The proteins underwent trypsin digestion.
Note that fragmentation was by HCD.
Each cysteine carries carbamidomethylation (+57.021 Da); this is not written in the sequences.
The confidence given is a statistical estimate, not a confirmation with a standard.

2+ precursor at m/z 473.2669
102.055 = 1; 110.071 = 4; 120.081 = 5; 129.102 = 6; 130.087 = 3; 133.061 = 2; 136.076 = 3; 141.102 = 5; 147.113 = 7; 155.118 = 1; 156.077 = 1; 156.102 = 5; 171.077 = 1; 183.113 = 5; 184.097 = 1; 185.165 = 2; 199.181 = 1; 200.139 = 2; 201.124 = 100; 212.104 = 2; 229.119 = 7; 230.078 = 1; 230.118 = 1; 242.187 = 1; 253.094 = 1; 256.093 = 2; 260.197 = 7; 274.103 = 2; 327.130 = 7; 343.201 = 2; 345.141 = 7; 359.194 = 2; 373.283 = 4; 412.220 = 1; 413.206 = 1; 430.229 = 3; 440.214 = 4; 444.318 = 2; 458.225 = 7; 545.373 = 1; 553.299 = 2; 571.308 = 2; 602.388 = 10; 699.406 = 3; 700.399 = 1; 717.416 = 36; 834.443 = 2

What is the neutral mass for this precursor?
Neutral mass = 2 × (m/z − 1.00728) = 944.519 Da.

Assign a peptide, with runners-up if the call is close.
DIDGTALLK, high

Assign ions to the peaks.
[(201.124, "a2"), (717.416, "y7"), (602.388, "y6"), (147.113, "y1"), (260.197, "y2"), (229.119, "b2"), (345.141, "int DGTA"), (129.102, "y1-H2O"), (373.283, "y3"), (130.087, "y1-NH3"), (699.406, "y7-H2O"), (444.318, "y4"), (274.103, "int DGT"), (256.093, "int DGT-H2O"), (242.187, "y2-H2O")]

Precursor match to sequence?
Calculation gives m/z 473.2662, hence an error of +1.5 ppm.

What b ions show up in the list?
b2.

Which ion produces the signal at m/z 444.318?
Peak at m/z 444.318, assigned y4: the last 4 residues (ALLK), charge 1+.

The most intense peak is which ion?
The annotation at m/z 201.124 is a2, which stands for the first 2 residues (DI), charge 1+, minus CO.